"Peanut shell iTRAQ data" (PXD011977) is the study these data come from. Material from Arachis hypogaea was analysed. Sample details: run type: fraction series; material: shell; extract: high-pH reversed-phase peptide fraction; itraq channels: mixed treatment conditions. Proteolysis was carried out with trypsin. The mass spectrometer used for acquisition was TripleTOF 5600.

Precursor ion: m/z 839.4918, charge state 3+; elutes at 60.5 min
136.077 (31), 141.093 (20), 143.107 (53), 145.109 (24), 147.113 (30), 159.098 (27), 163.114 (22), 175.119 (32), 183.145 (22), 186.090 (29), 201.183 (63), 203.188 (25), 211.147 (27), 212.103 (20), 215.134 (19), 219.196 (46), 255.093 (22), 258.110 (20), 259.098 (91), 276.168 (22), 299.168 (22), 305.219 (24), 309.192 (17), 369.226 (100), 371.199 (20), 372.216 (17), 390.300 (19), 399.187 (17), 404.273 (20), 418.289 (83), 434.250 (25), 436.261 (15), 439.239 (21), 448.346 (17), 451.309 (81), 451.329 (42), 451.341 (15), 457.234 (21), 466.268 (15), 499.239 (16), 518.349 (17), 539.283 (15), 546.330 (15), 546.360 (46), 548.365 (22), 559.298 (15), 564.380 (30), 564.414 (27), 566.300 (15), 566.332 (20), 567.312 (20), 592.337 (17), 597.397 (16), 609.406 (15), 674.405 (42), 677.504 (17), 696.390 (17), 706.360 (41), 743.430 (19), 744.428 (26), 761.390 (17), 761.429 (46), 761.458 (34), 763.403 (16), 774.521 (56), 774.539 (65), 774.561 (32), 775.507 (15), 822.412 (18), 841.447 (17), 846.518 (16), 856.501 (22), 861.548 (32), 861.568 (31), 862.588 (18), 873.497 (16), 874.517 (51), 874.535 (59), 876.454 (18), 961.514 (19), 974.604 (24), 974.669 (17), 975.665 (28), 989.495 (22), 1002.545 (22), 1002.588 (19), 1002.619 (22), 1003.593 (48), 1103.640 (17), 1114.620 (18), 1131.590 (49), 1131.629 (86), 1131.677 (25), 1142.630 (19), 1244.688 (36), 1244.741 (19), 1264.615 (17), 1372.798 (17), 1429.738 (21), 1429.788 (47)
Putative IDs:
  [+304.2054]-IQQSLQEIQGIISPLLK[+304.2054], strong, 90%
Mods: an iTRAQ 8-plex tag on the N-terminus and an iTRAQ 8-plex tag on K17 | Formula: C100[13C]14H198N28[15N]2O32 | Error: -26.3 ppm | Matched intensity: 27% | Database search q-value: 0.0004
Annotated peaks: a(1)+ 390.300, b(1)+ 418.289, y(1)+ 451.309, b(2)+ 546.360, y(8)-NH3++ 564.380, y(2)+ 564.414, b(3)+ 674.405, b(4)-H2O+ 743.430, b(4)-NH3+ 744.428, b(4)+ 761.458, y(4)+ 774.539, y(5)+ 861.568, b(5)+ 874.535, y(6)+ 974.669, b(6)+ 1002.588, a(7)+ 1103.640, b(7)-NH3+ 1114.620, b(7)+ 1131.629, b(9)+ 1372.798, b(10)+ 1429.788